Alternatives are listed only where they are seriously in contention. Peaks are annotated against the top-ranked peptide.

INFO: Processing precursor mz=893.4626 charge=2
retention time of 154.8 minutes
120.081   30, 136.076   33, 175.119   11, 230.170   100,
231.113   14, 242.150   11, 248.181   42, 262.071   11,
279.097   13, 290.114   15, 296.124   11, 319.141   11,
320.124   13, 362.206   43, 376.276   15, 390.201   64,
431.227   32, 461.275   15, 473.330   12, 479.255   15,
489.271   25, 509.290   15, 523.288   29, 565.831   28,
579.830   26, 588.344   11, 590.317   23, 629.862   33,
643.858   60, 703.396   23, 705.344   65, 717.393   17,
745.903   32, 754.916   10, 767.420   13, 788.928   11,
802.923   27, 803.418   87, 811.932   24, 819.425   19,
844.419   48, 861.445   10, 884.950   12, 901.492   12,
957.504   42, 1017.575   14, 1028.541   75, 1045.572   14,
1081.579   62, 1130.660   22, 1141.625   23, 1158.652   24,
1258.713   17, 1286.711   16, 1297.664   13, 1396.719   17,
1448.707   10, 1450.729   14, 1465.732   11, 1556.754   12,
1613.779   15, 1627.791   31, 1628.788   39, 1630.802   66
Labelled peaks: 296.124 (y2); 1081.579 (y9); 1297.664 (y11); 1396.719 (y12); 390.201 (b1); 489.271 (b2); 590.317 (b3); 705.344 (b4); 861.445 (b5); 1045.572 (b7); 523.288 (b7(2+)); 1158.652 (b8); 579.830 (b8(2+)); 1286.711 (b9); 643.858 (b9(2+)); 717.393 (b10(2+)); 745.903 (b11(2+)); 802.923 (b12(2+)); 279.097 (y2-NH3); 844.419 (b5-NH3); 957.504 (b6-NH3); 479.255 (b6-NH3(2+)); 1028.541 (b7-NH3); 1141.625 (b8-NH3); 362.206 (a1); 461.275 (a2); 1017.575 (a7); 1130.660 (a8); 1258.713 (a9); 884.950 (precursor-NH3(2+)); 242.150 (int. IQ); 319.141 (int. FGN); 120.081 (imm. F); 136.076 (imm. Y); 230.170 (whole tag)
Candidate sequences:
  (tmt)-C(cam)VTDRLAIQFGNY 0.99
Chemical formula: C76[13C]4H125N20[15N]O23S | Calculated mass: 1784.9082 Da | Mass error: +1.3 ppm | Share of listed intensity explained: 62% | Backbone bonds with an ion: 11 of 12 | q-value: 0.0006 | Protein: Biglycan (BGN, P21810) | Species: Homo sapiens | Neutral mass: 1784.911 Da

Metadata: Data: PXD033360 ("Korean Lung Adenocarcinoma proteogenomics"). Source organism: Homo sapiens. Proteogenomic study of lung adenocarcinoma in never-smokers lacking EGFR and ALK alterations, integrating genome, transcriptome and TMT-based proteome and phosphoproteome of tumors and adjacent normal tissue. Tumors were classified into proliferation, immune, angiogenesis and metabolism subgroups with distinct outcomes. Each run is one high-pH fraction of a TMT 10-plex set mixing several patients' samples. Experimental condition: material: lung tissue; clinical group: never-smoker lung adenocarcinoma without EGFR or ALK alteration; extract: tryptic peptides, high-pH reversed-phase fraction, global proteome; fraction: 3. The proteins had been digested by trypsin. Spectra were acquired by HCD fragmentation; the instrument was Q Exactive.